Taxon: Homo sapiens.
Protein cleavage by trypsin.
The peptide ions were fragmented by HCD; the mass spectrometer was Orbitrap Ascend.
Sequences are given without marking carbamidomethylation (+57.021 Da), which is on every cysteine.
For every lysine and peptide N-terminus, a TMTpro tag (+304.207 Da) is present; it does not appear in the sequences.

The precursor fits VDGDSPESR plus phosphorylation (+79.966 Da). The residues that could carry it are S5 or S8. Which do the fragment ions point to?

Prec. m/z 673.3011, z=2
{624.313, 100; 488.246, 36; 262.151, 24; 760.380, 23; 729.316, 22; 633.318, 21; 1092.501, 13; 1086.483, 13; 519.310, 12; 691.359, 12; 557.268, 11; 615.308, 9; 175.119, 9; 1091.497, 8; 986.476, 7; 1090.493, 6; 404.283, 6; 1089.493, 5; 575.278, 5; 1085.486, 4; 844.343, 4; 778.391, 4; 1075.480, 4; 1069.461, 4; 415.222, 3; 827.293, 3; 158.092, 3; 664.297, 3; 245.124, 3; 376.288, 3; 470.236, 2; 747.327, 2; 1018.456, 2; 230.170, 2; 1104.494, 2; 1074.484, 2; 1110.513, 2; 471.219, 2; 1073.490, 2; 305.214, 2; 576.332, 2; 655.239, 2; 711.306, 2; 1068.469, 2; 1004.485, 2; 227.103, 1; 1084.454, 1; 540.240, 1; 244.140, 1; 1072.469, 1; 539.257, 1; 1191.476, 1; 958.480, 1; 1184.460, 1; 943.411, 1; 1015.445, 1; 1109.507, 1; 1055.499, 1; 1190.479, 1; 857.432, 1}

Compatible with y2 at 262.151, y4 at 488.246 and b7 at 1084.454: S5. Not compatible: S8. It is on S5, making the peptide VDGDS(+79.97)PESR.

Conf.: near certain
Ion assignments: 158.092 = y1-NH3, 175.119 = y1, 227.103 = PE internal, 244.140 = y2-H2O, 245.124 = y2-NH3, 262.151 = y2, 305.214 = cleaved tag, 376.288 = a1, 404.283 = b1, 470.236 = y4-H2O, 471.219 = y4-NH3, 488.246 = y4, 519.310 = b2, 557.268 = y5-H3PO4, 576.332 = b3, 624.313 = prec-H3PO4(2+), 655.239 = y5, 664.297 = prec-H2O(2+), 691.359 = b4, 729.316 = y7-H3PO4, 760.380 = b5-H3PO4, 827.293 = y7, 844.343 = y8-H3PO4, 857.432 = b6-H3PO4, 986.476 = b7-H3PO4, 1084.454 = b7